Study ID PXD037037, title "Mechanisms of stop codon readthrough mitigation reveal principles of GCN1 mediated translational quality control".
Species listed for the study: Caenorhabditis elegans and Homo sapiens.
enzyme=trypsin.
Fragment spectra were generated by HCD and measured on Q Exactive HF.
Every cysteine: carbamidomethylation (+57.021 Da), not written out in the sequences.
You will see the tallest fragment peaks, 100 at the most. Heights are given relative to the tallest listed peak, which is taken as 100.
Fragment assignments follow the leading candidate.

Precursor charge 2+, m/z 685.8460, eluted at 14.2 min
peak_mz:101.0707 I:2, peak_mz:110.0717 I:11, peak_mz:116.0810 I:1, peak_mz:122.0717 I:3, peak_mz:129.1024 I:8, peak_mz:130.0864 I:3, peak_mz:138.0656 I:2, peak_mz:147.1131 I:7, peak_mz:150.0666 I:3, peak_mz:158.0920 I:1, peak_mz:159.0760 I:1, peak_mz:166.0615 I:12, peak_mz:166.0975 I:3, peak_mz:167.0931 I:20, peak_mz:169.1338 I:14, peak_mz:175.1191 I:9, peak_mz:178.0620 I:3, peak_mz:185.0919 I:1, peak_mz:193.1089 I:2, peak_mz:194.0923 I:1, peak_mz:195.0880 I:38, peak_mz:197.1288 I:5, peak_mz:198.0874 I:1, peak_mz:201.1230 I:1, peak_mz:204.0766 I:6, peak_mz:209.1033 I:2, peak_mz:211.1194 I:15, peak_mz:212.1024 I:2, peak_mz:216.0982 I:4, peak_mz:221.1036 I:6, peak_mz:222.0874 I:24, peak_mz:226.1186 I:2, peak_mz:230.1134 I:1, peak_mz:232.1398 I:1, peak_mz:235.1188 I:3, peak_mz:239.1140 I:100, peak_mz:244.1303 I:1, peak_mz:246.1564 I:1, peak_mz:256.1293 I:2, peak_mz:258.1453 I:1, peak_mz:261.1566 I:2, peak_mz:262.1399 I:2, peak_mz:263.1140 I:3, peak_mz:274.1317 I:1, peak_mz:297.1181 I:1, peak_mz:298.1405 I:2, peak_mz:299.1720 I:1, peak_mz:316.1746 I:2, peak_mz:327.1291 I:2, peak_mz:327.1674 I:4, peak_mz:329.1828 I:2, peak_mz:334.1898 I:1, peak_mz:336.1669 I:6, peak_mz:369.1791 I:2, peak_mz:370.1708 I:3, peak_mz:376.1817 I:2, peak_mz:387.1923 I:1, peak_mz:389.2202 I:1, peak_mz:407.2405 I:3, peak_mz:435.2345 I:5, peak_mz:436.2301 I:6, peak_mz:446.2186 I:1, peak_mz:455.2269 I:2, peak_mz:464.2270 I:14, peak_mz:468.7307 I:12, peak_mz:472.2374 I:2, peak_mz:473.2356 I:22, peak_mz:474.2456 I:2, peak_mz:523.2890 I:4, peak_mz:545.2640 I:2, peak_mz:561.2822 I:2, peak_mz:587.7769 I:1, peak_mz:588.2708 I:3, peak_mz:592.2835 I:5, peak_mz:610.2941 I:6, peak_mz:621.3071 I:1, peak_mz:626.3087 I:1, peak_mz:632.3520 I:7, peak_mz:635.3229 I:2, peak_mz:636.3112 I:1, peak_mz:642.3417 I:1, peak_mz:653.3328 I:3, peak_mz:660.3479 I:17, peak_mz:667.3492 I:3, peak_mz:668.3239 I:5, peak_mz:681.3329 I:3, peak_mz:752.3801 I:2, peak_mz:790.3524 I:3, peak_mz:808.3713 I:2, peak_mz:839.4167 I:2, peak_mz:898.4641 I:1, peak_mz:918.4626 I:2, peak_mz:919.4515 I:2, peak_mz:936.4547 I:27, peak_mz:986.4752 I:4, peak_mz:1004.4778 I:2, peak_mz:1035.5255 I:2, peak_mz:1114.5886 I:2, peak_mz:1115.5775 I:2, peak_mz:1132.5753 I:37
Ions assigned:
110.07,immonium H
129.10,y1-H2O
130.09,y1-NH3
147.11,y1
159.08,SA internal
169.13,PV-CO internal
185.09,PS internal
197.13,PV internal
209.10,AH internal
211.12,a2
212.10,PN internal
221.10,b2-H2O
230.11,SAA internal
235.12,HP internal
239.11,b2
244.13,y2-H2O
256.13,PSA internal
262.14,y2
327.13,PND internal
327.17,PSAA internal
334.19,HPV internal
336.17,b3
376.18,y3
407.24,a4
435.23,b4
455.23,y4-H2O
464.23,PSAAH internal
468.73,y9^2
473.24,y4
523.29,PVPSAA internal
561.28,PSAAHP internal
592.28,y5-H2O
610.29,y5
635.32,y12^2
681.33,y6
936.45,y9
1035.53,y10
1132.58,y11
Matches: {"THPVPSAAHPNDK": "confident, 99%"}
Bond coverage: 10 of 12
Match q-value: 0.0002
Protein: Neuroglian (sax-7, Q53U87)
Location: 689-701
Species: Caenorhabditis elegans